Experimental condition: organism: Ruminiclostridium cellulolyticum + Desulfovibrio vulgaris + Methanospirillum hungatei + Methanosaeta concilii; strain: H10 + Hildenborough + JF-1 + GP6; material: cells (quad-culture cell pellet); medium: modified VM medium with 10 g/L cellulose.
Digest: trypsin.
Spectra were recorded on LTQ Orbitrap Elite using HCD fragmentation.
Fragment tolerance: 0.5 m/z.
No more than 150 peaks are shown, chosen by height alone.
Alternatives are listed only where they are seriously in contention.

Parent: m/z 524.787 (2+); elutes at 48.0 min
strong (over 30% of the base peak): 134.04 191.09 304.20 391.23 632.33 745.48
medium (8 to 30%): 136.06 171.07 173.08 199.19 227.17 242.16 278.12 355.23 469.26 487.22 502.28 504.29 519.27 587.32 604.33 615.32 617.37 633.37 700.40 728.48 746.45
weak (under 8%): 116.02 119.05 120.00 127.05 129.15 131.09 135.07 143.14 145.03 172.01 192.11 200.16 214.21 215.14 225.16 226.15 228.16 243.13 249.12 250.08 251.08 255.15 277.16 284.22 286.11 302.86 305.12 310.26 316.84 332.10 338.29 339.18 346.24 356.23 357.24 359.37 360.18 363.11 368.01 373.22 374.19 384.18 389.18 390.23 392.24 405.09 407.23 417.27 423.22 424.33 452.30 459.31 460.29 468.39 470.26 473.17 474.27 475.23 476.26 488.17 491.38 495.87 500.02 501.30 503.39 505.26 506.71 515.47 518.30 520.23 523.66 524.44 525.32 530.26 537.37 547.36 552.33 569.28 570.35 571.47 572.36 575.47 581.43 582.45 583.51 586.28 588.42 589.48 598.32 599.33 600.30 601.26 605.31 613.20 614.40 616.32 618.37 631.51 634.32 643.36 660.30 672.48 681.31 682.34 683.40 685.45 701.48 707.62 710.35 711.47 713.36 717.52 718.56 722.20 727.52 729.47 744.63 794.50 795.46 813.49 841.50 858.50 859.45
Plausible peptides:
- IQLNYIIGD - 0.99
Calculated monoisotopic mass: 1047.5601 Da; Share of listed intensity explained: 50%; Cleavages seen: 7 of 8; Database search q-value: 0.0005; Protein match: Uncharacterized protein (Ccel_0254, B8I561); Organism: Ruminiclostridium cellulolyticum; Precursor neutral mass: 1047.559 Da; Specificity: one end was not made by the enzyme; Residues the ladder does not order: I1-Q2
Fragment annotation: y1-H2O (116.02), y1 (134.04), imm(Y) (136.06), y2-H2O (173.08), y2 (191.09), a2 (214.21), b2-NH3 (225.16), b2 (242.16), y3 (304.20), b3 (355.23), y4 (417.27), b4 (469.26), b4+i (470.26), a5 (604.33), b5-H2O (614.40), b5-NH3 (615.32), b5-NH3+i (616.32), b5 (632.33), b5+i (633.37), b6-NH3 (728.48), b6-NH3+i (729.47), b6 (745.48), b6+i (746.45), b7-NH3 (841.50), b7 (858.50), b7+i (859.45)